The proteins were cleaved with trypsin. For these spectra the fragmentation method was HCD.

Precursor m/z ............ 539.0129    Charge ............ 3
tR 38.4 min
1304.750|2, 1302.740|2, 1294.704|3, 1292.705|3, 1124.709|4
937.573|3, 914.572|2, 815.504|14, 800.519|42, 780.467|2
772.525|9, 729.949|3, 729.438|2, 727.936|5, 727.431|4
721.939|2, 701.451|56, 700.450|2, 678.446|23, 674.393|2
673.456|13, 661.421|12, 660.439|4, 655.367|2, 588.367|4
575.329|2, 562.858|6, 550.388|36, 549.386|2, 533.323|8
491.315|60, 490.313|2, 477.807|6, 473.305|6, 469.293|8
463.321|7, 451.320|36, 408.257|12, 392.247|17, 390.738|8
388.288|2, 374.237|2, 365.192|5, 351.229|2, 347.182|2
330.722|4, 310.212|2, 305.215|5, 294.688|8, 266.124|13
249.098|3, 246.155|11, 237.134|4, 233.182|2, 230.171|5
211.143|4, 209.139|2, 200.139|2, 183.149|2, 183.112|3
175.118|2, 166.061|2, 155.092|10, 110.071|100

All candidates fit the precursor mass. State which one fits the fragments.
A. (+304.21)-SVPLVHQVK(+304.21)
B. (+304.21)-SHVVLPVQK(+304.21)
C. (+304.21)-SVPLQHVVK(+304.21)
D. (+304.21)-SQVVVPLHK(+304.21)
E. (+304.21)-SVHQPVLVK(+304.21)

A, peptide (+304.21)-SVPLVHQVK(+304.21).

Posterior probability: 99%
Identified fragments: immonium H at 110.071 | b2 at 491.315 | b4 at 701.451 | b5 at 800.519 | y2 at 550.388 | y1 at 451.320 | y3 at 678.446 | b1 at 392.247 | y4 at 815.504 | internal HQ at 266.124 | a4 at 673.456 | y4 2+ at 408.257 | y3-NH3 at 661.421 | a5 at 772.525 | b6 2+ at 469.293 | b7 2+ at 533.323 | a2 at 463.321 | y7 2+ at 562.858 | b2-H2O at 473.305 | whole tag at 305.215 | internal VHQ at 365.192 | internal VH at 237.134 | b3 at 588.367 | y3-H2O at 660.439 | internal PL at 211.143 | y7 at 1124.709 | b6 at 937.573 | y5 at 914.572 | internal VH-CO at 209.139 | internal VPL at 310.212 | internal PL-CO at 183.149 | internal PLVHQ at 575.329 | internal PLVHQV at 674.393